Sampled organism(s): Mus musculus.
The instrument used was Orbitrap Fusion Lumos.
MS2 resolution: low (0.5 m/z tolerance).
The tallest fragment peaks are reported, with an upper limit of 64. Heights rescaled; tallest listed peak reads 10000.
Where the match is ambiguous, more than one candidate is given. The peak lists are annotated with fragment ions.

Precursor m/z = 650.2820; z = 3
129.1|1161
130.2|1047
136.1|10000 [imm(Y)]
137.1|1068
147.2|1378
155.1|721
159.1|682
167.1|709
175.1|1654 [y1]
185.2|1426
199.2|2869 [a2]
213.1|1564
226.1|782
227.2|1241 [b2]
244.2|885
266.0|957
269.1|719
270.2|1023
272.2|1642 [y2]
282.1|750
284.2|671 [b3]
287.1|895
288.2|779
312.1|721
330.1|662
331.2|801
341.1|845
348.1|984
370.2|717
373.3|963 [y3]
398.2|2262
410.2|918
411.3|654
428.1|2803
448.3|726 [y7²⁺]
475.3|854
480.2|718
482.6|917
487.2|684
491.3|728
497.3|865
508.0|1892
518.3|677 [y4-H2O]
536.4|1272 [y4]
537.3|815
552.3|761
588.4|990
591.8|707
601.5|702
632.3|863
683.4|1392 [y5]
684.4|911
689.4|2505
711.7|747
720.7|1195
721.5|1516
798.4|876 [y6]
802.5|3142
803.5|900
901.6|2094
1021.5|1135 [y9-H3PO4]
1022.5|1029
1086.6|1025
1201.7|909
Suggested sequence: LLGSENDTGS[+79.9663]PDFYTPR
Confidence in the match: 75%
Alternative assignments: LLGS[+79.9663]ENDTGSPDFYTPR (20%)
Too few site-determining ions to place the modification firmly.
Source protein: FERM domain-containing protein 4A (Frmd4a, Q8BIE6)